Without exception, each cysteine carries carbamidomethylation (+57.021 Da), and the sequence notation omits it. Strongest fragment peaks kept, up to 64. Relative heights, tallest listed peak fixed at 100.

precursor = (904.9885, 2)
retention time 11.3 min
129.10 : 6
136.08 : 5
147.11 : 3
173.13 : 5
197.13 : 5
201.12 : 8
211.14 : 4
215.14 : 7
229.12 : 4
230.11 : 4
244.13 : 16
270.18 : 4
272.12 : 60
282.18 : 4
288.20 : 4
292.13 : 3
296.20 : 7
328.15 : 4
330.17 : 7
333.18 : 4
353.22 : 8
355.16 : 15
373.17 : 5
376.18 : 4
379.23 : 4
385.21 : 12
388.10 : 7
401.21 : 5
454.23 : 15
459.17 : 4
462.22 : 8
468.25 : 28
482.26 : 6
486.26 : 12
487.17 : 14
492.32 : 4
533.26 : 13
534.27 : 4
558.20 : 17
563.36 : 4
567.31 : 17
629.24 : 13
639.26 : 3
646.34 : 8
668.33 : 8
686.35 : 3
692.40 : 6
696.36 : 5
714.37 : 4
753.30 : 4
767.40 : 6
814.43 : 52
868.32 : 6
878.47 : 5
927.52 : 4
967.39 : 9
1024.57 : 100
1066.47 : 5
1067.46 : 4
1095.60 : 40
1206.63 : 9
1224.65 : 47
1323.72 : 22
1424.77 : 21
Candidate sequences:
- DGVLTVEAPLPALAEGEK (prob. 99%)
Modifications: none
Monoisotopic mass: 1807.9567 Da
Matched intensity: 76%
Cleavages seen: 13 of 17
Measured neutral mass: 1807.962 Da
Fragment assignments: y1-H2O 129.10; y1 147.11; TV-CO internal 173.13; LT-H2O internal 197.13; TV internal 201.12; PL internal 211.14; LT internal 215.14; VE internal 229.12; a3 244.13; GVL internal 270.18; b3 272.12; APL internal 282.18; TVE internal 330.17; y3 333.18; PALA internal 353.22; APLP internal 379.23; b4 385.21; y4 462.22; b5-H2O 468.25; PALAE internal 482.26; b5 486.26; PLPAL internal 492.32; y5 533.26; PLPALA internal 563.36; b6-H2O 567.31; y6 646.34; b7-H2O 696.36; b7 714.37; b8-H2O 767.40; y8 814.43; y9 927.52; y10 1024.57; y11 1095.60; y12-H2O 1206.63; y12 1224.65; y13 1323.72; y14 1424.77

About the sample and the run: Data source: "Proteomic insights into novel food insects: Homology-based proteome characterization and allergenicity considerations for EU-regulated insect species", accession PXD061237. Six edible insect species were profiled by nanoflow LC-MS/MS to build homology-based protein databases and detect allergens. The design compares species rather than treatments. Sample conditions: material: dried whole insect powder. Proteins were subjected to digestion with trypsin. Analysis was carried out on Q Exactive HF.